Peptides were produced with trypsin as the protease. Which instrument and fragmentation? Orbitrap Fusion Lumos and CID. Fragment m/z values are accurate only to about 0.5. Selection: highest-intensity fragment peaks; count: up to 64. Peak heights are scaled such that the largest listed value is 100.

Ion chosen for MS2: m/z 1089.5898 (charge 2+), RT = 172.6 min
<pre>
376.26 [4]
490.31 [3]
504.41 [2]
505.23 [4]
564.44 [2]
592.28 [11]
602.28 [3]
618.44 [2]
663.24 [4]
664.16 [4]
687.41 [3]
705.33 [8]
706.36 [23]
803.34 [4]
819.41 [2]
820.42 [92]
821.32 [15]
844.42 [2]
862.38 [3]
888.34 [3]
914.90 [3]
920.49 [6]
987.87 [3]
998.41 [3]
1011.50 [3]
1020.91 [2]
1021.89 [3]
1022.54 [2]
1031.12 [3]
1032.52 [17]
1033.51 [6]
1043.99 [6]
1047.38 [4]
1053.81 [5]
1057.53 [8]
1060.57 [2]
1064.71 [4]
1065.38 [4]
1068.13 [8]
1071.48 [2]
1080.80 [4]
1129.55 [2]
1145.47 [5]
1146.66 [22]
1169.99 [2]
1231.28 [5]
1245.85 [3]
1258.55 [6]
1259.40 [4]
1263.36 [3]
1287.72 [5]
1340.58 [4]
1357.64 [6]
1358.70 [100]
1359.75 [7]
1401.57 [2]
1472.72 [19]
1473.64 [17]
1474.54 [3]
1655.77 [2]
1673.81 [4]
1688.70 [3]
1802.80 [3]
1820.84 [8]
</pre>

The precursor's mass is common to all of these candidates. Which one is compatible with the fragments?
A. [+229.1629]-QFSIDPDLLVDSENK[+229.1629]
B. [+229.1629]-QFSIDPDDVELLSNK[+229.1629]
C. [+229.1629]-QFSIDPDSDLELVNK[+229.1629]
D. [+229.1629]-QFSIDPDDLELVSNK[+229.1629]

Candidate A: [+229.1629]-QFSIDPDLLVDSENK[+229.1629]. Matching b and y ions: 19 for A, 15 for B, 14 for C and 14 for D.

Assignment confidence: 0.99
Assignments: 376.26 y1, 490.31 y2, 505.23 b2, 592.28 b3, 602.28 y3-NH3, 687.41 b4-H2O, 705.33 b4, 706.36 y4, 820.42 b5, 821.32 y5, 920.49 y6, 1032.52 b7, 1129.55 y8-NH3, 1145.47 b8, 1146.66 y8, 1258.55 b9, 1259.40 b9 isotope, 1357.64 b10, 1358.70 y10, 1359.75 y10 isotope, 1472.72 b11, 1655.77 y13-H2O, 1673.81 y13, 1688.70 b13, 1802.80 b14, 1820.84 y14